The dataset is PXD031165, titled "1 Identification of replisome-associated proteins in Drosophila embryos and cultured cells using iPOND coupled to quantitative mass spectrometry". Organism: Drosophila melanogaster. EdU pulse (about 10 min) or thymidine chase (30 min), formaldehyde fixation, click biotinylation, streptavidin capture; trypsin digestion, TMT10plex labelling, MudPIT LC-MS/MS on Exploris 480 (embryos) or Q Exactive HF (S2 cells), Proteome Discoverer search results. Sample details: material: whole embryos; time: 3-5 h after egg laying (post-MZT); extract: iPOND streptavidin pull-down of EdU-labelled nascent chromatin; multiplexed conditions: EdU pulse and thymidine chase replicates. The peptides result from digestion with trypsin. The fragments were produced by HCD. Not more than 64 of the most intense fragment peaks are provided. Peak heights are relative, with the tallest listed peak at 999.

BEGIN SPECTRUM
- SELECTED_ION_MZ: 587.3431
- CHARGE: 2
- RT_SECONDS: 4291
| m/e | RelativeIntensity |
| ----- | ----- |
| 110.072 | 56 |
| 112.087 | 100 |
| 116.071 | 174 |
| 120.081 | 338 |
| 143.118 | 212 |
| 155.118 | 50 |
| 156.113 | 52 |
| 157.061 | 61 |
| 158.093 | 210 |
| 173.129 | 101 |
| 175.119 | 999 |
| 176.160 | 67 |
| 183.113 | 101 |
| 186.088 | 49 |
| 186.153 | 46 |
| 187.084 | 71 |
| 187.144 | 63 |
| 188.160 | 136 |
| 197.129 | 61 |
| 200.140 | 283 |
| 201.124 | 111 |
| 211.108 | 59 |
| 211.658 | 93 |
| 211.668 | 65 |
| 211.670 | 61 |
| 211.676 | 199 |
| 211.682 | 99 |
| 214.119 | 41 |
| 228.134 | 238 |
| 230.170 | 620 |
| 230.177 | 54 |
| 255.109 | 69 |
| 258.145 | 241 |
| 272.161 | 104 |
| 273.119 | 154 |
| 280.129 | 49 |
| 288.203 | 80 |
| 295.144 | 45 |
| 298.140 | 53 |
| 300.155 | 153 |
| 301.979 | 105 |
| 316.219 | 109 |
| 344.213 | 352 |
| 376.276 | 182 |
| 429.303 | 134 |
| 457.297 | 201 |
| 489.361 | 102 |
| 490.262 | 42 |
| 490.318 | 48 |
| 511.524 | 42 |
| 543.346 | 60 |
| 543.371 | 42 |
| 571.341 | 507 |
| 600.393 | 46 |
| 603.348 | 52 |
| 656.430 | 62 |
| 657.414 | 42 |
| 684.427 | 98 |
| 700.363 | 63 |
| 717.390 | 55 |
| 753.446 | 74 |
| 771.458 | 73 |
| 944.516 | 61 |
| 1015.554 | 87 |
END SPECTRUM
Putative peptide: [+229.1629]-NLNLSLDR, probability 99%
Cleavages seen: 6 of 7; Organism: Drosophila melanogaster; Measured neutral mass: 1172.672 Da; Residues whose order the peaks leave open: L6-D7
Peak assignments: imm. R-NH3 112.087, y1-NH3 158.093, y1 175.119, intact tag 230.170, y2-NH3 273.119, a1 316.219, b1 344.213, a2 429.303, b2 457.297, y4 490.262, a3 543.346, b3 571.341, y5 603.348, a4 656.430, b4 684.427, y6-NH3 700.363, y6 717.390, b5-H2O 753.446, b5 771.458